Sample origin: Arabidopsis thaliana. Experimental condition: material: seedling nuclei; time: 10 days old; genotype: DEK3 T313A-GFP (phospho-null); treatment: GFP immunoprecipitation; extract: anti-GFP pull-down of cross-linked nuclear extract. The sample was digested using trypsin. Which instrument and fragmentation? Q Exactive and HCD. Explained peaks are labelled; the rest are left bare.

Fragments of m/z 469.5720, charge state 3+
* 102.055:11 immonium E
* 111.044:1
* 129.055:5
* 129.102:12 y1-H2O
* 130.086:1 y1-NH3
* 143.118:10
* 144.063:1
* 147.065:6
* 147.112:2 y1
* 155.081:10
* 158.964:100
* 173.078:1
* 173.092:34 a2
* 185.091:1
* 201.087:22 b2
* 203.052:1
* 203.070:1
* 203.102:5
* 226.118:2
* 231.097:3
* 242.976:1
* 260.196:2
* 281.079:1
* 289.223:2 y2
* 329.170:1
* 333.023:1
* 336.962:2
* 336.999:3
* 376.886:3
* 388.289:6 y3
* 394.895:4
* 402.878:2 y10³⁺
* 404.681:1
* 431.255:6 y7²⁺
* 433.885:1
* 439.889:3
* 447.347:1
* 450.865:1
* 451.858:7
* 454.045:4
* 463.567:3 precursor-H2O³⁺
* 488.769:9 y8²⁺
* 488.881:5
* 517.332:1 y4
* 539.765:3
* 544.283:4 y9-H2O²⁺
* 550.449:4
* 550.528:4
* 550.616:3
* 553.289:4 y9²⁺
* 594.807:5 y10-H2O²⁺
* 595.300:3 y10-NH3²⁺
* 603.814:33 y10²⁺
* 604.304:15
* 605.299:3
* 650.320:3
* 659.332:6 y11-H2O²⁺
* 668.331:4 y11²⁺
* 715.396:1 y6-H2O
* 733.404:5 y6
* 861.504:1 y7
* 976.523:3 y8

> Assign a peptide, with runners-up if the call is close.
AETEDKESEVK[+14.0157]K
Probability: 90%